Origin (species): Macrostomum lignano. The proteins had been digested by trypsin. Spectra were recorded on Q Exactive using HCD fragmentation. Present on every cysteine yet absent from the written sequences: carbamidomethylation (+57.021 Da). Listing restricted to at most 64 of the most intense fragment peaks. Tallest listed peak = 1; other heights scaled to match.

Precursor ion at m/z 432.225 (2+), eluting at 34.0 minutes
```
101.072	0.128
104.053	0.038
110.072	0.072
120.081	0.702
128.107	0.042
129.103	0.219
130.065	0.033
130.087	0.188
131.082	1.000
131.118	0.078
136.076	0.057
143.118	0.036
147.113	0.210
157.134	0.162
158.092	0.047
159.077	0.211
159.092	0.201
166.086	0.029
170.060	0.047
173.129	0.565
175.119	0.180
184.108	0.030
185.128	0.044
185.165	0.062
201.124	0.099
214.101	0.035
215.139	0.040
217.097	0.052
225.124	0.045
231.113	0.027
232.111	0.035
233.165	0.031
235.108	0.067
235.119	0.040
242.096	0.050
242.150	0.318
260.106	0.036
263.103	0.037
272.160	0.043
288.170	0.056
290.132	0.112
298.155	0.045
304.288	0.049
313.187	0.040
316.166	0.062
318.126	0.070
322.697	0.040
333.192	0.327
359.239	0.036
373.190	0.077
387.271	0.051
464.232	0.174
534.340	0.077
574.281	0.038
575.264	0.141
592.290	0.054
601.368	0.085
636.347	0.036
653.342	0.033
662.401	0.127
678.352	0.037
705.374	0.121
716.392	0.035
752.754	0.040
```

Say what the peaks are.
147.113,y1 +K
333.192,y2 +W
464.232,y3 +M
592.290,y4 +Q
705.374,y5 +L
159.077,b2 +SA
272.160,b3 +L
129.103,y1-18
130.087,y1-17
316.166,y2-17
574.281,y4-18
575.264,y4-17
131.082,a2
313.187,internal ALQ
373.190,internal LQM
101.072,Q immonium
104.053,M immonium
159.092,W immonium

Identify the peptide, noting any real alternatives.
SALQMWK (confident)

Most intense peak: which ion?
The annotation at m/z 131.082 is a2, which stands for the first 2 residues (SA), charge 1+, minus CO.